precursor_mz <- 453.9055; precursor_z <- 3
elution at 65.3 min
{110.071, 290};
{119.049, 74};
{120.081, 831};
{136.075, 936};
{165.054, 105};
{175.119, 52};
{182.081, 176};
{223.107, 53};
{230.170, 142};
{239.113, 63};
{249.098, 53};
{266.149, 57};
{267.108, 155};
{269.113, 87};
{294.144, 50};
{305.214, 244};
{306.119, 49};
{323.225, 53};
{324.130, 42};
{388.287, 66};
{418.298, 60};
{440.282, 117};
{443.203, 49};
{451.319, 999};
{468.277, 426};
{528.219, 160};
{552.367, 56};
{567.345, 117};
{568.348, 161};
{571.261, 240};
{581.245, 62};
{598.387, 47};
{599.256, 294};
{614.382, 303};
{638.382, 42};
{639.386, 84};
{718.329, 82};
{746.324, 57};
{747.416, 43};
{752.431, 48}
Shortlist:
#1 HEGFGAFYK[+304.2071] (0.99)
Modifications: a TMTpro tag on K9
Formula: C59[13C]7H91N13[15N]2O16
Precursor error: +0.2 ppm
Cleavages seen: 6 of 8
From protein: Mitochondrial adenyl nucleotide antiporter SLC25A24 (Slc25a24, Q8BMD8)
Precursor neutral mass: 1358.695 Da
Order not shown by the fragments: H1-E2, F4-G5
Interpreted peaks:
{110.071, 290} <H immonium>;
{119.049, 74} <none>;
{120.081, 831} <F immonium>;
{136.075, 936} <Y immonium>;
{165.054, 105} <none>;
{175.119, 52} <none>;
{182.081, 176} <none>;
{223.107, 53} <none>;
{230.170, 142} <none>;
{239.113, 63} <a2>;
{249.098, 53} <b2-H2O>;
{266.149, 57} <none>;
{267.108, 155} <b2>;
{269.113, 87} <none>;
{294.144, 50} <none>;
{305.214, 244} <tag ion>;
{306.119, 49} <b3-H2O>;
{323.225, 53} <none>;
{324.130, 42} <b3>;
{388.287, 66} <none>;
{418.298, 60} <none>;
{440.282, 117} <none>;
{443.203, 49} <none>;
{451.319, 999} <y1>;
{468.277, 426} <none>;
{528.219, 160} <b5>;
{552.367, 56} <none>;
{567.345, 117} <none>;
{568.348, 161} <none>;
{571.261, 240} <a6>;
{581.245, 62} <b6-H2O>;
{598.387, 47} <none>;
{599.256, 294} <b6>;
{614.382, 303} <y2>;
{638.382, 42} <none>;
{639.386, 84} <none>;
{718.329, 82} <a7>;
{746.324, 57} <b7>;
{747.416, 43} <none>;
{752.431, 48} <none>

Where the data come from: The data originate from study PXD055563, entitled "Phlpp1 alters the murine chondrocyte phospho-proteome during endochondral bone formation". The sample was obtained from Mus musculus. Recorded for this sample: material: chondrocytes; extract: total protein (unenriched); fraction: 02. Protease used: trypsin. Acquisition instrument: Orbitrap Fusion Lumos.